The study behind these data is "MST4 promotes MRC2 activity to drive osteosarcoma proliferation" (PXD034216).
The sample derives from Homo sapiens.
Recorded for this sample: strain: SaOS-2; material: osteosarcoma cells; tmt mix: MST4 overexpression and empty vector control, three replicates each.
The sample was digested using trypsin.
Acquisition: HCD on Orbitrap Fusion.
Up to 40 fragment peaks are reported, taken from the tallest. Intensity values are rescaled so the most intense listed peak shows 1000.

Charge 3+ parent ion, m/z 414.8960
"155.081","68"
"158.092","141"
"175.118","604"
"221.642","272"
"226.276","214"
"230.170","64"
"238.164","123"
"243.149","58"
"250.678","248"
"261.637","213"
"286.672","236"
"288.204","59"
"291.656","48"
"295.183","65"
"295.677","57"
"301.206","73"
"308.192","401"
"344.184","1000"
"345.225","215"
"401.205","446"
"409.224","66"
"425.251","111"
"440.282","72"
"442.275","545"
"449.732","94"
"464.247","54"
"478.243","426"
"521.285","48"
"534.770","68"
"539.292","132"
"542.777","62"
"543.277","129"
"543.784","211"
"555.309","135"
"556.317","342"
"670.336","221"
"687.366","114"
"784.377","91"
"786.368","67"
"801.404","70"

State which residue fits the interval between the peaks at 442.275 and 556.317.
The spacing of 114.042 matches asparagine (N), whose residue mass is 114.043.

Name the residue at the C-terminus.
Arginine, written R.

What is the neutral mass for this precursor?
1241.666 Da; that is (m/z − 1.00728) times 3.

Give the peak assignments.
- internal-PG, 155.081
- y1-NH3, 158.092
- y1, 175.118
- y4^2, 221.642
- tag ion, 230.170
- b3^2, 286.672
- y2, 288.204
- b1, 301.206
- b4^2, 344.184
- y3, 345.225
- b5^2, 401.205
- precursor-NH3^3, 409.224
- y4-NH3, 425.251
- b2-NH3, 440.282
- y4, 442.275
- b6^2, 449.732
- b7^2, 478.243
- y5-NH3, 539.292
- b3-NH3, 555.309
- y5, 556.317
- b4-NH3, 670.336
- b4, 687.366
- b5-NH3, 784.377
- y7, 786.368
- b5, 801.404

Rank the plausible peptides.
(tmt)-ARDDNPGLR
ID confidence: 99%

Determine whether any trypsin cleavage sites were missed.
Missed sites: 1, after R2.

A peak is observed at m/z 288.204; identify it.
At m/z 288.204 the ion is y2, which denotes the last 2 residues (LR), charge 1+.

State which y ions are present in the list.
y1, y2, y3, y4, y5 and y7.

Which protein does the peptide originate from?
RNA 3'-terminal phosphate cyclase-like protein (RCL1, Q9Y2P8), residues 37 to 45.